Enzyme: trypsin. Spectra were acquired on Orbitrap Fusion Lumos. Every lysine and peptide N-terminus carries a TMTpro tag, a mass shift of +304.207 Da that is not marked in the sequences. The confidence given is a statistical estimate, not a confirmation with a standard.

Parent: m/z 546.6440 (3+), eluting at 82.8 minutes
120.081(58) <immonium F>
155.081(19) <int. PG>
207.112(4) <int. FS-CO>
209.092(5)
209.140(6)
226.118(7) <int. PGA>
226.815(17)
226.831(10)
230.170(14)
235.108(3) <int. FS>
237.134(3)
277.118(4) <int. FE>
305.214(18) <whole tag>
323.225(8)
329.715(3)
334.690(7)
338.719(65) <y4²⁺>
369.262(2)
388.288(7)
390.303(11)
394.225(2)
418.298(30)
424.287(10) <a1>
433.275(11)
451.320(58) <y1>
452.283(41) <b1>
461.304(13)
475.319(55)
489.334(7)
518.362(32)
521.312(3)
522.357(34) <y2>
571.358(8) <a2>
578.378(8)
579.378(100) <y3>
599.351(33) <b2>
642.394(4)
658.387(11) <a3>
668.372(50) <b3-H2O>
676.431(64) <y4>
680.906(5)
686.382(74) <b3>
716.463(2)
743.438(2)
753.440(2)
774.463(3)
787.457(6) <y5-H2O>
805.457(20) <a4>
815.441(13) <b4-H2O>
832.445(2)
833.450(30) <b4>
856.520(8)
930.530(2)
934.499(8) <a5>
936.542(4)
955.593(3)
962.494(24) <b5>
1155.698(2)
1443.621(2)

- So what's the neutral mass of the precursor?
  M = (m/z − 1.00728) × 3 = 1636.910 Da.

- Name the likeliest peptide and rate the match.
  FFSFEPGAK
Estimated confidence: 99%
Also possible: none

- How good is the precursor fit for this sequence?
  By calculation the m/z is 546.6443, which means an error of -0.5 ppm.

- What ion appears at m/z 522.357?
  The signal at m/z 522.357 is annotated y2: the last 2 residues (AK), charge 1+.

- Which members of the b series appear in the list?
  b1, b2, b3, b4 and b5.